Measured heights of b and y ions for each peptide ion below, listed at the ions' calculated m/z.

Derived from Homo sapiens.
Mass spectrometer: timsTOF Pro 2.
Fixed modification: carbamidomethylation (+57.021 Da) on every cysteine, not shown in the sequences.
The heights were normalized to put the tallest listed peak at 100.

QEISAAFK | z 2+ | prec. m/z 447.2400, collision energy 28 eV
294.181:39.5 = y_2
365.218:23.7 = y_3
436.255:54.0 = y_4
458.225:16.4 = b_4
523.287:100.0 = y_5
636.372:30.9 = y_6
747.367:27.0 = b_7
765.414:21.7 = y_7

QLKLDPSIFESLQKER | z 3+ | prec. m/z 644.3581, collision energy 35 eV
370.245:54.8 = b_3
391.724:61.6 = b_7^2
432.257:67.1 = y_3
483.329:34.3 = b_4
518.775:78.1 = y_8^2
560.315:17.8 = y_4
575.317:100.0 = y_9^2
586.322:71.2 = b_10^2
598.356:27.4 = b_5
618.833:52.1 = y_10^2
673.399:41.1 = y_5
724.873:38.4 = y_12^2
760.431:61.6 = y_6
781.415:60.3 = y_13^2
782.441:56.2 = b_7
889.474:93.2 = y_7
895.525:65.8 = b_8
1036.542:35.6 = y_8
1236.658:13.7 = y_10
1333.711:47.9 = y_11

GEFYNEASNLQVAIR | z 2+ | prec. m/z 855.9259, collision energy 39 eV
288.203:56.7 = y_2
334.140:51.2 = b_3
359.240:50.4 = y_3
458.309:93.7 = y_4
497.203:21.3 = b_4
586.367:53.6 = y_5
611.246:11.0 = b_5
699.451:35.4 = y_6
740.289:15.7 = b_6
811.326:49.6 = b_7
813.494:40.9 = y_7
898.358:27.6 = b_8
900.526:100.0 = y_8
971.563:33.9 = y_9
1100.606:19.7 = y_10
1125.485:35.4 = b_10
1214.649:74.8 = y_11
1253.543:18.1 = b_11
1377.712:7.9 = y_12

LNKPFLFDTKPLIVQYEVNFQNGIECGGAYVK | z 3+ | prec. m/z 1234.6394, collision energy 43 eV
356.229:13.3 = b_3
409.245:26.7 = y_3
600.350:13.3 = b_5
764.450:77.3 = b_13^2
959.545:28.0 = b_16^2
975.530:13.3 = b_8
1073.601:53.3 = b_18^2
1130.622:33.3 = b_19^2
1204.157:78.7 = b_20^2
1204.672:100.0 = b_10
1325.207:18.7 = b_22^2
1364.194:70.7 = y_24^2
1410.260:29.3 = b_24^2
1556.716:29.3 = y_14

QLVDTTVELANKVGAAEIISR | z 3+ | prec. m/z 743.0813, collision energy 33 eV
375.235:54.9 = y_3
488.319:68.3 = y_4
522.314:68.3 = y_10^2
557.293:68.3 = b_5
579.336:26.8 = y_11^2
614.854:43.9 = y_12^2
617.362:35.4 = y_5
671.396:70.8 = y_13^2
688.399:56.1 = y_6
735.917:59.8 = y_14^2
759.436:28.1 = y_7
770.422:72.0 = b_15^2
785.452:46.3 = y_15^2
816.457:61.0 = y_8
835.975:91.5 = y_16^2
886.452:30.5 = b_8
886.499:100.0 = y_17^2
915.526:32.9 = y_9
944.013:76.8 = y_18^2
993.547:85.4 = y_19^2
1043.621:62.2 = y_10
1050.089:74.4 = y_20^2
1157.664:14.6 = y_11
1228.701:12.2 = y_12

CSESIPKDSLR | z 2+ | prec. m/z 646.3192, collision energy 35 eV
248.070:15.5 = b_2
375.235:21.5 = y_3
377.113:15.8 = b_3
464.145:19.0 = b_4
490.262:11.1 = y_4
577.229:12.8 = b_5
618.357:5.7 = y_5
715.410:100.0 = y_6
828.494:13.3 = y_7
915.526:20.9 = y_8
917.403:3.0 = b_8
1044.568:5.4 = y_9
1131.600:5.4 = y_10

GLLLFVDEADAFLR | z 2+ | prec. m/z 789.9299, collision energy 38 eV
284.197:85.6 = b_3
288.203:21.5 = y_2
397.281:27.9 = b_4
435.271:17.9 = y_3
506.309:49.4 = y_4
544.349:25.6 = b_5
621.336:49.4 = y_5
643.418:7.0 = b_6
692.373:18.6 = y_6
758.445:18.3 = b_7
821.415:20.2 = y_7
936.442:38.1 = y_8
1035.510:100.0 = y_9
1144.589:3.2 = b_11
1182.579:80.5 = y_10
1291.657:7.7 = b_12
1295.663:26.3 = y_11
1408.747:10.6 = y_12

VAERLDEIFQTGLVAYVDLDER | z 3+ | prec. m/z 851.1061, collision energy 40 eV
304.162:34.3 = y_2
407.209:33.2 = b_7^2
419.188:22.9 = y_3
463.751:34.9 = b_8^2
490.738:6.3 = y_8^2
532.273:40.6 = y_4
537.285:30.3 = b_9^2
569.341:6.3 = b_5
596.814:28.0 = y_10^2
601.314:34.9 = b_10^2
625.325:37.1 = y_11^2
647.299:37.1 = y_5
651.838:32.0 = b_11^2
680.349:100.0 = b_12^2
684.367:19.4 = b_6
736.891:5.7 = b_13^2
746.368:61.1 = y_6
786.425:21.7 = b_14^2
813.410:23.4 = b_7
813.412:44.6 = y_14^2
909.431:69.1 = y_7
926.494:73.1 = b_8
934.475:5.7 = y_16^2
980.468:97.1 = y_8
1073.563:29.2 = b_9
1079.537:56.6 = y_9
1192.621:33.2 = y_10
1201.621:26.3 = b_10
1249.642:18.3 = y_11
1302.669:30.9 = b_11
1350.690:13.1 = y_12
1359.690:17.1 = b_12
1472.774:6.9 = b_13
1571.843:5.7 = b_14
1625.817:11.4 = y_14

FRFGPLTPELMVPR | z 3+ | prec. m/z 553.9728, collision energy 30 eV
371.240:74.0 = y_3
421.234:100.0 = y_7^2
502.281:42.5 = y_4
508.267:38.4 = b_4
523.277:15.1 = b_9^2
615.365:67.1 = y_5
718.404:52.1 = b_6
744.407:61.6 = y_6
819.451:42.5 = b_7
841.460:38.4 = y_7
1045.547:69.9 = b_9

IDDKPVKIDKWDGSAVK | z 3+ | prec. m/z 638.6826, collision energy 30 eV
344.145:58.6 = b_3
381.693:29.8 = y_7^2
404.250:70.2 = y_4
445.740:42.3 = y_8^2
455.274:53.9 = b_8^2
461.272:24.0 = y_5
472.240:19.2 = b_4
503.254:35.6 = y_9^2
559.796:9.6 = y_10^2
576.299:25.0 = y_6
576.835:48.1 = b_10^2
623.843:22.1 = y_11^2
668.361:9.6 = b_6
669.874:68.3 = b_11^2
673.377:31.7 = y_12^2
721.904:55.8 = y_13^2
727.388:9.6 = b_12^2
762.378:50.0 = y_7
785.951:35.6 = y_14^2
796.456:27.9 = b_7
799.415:40.4 = b_14^2
834.933:26.0 = b_15^2
843.465:58.6 = y_15^2
884.467:34.6 = b_16^2
900.978:100.0 = y_16^2
909.540:9.6 = b_8
1024.567:36.5 = b_9
1118.584:23.1 = y_10
1152.662:19.2 = b_10

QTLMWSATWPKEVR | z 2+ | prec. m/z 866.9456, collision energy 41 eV
230.114:80.3 = b_2
274.187:72.4 = y_2
343.198:30.3 = b_3
474.238:30.3 = b_4
531.325:15.8 = y_4
628.378:100.0 = y_5
660.317:52.6 = b_5
747.349:13.2 = b_6
814.457:19.7 = y_6
818.387:14.5 = b_7
915.505:34.2 = y_7
986.542:15.8 = y_8
1073.574:61.9 = y_9
1105.514:26.3 = b_9
1259.653:47.4 = y_10
1390.694:47.4 = y_11
1503.778:48.7 = y_12

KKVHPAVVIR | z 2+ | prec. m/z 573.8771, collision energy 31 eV
356.266:17.7 = b_3
486.340:7.2 = y_4
493.325:14.4 = b_4
557.377:7.8 = y_5
654.430:100.0 = y_6
661.414:14.4 = b_6
760.483:7.2 = b_7
791.489:30.7 = y_7
859.551:13.1 = b_8
890.557:27.4 = y_8
1018.652:22.2 = y_9

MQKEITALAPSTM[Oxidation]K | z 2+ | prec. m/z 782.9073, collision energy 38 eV
260.106:24.4 = b_2
294.148:33.9 = y_2
388.201:41.7 = b_3
395.196:48.7 = y_3
482.228:11.3 = y_4
517.244:91.3 = b_4
579.281:67.8 = y_5
630.328:39.1 = b_5
650.318:72.2 = y_6
731.376:42.6 = b_6
763.402:100.0 = y_7
802.413:11.3 = b_7
834.439:12.2 = y_8
915.497:12.2 = b_8
935.487:93.9 = y_9
986.534:36.5 = b_9
1048.571:41.7 = y_10
1177.613:40.9 = y_11
1305.708:21.7 = y_12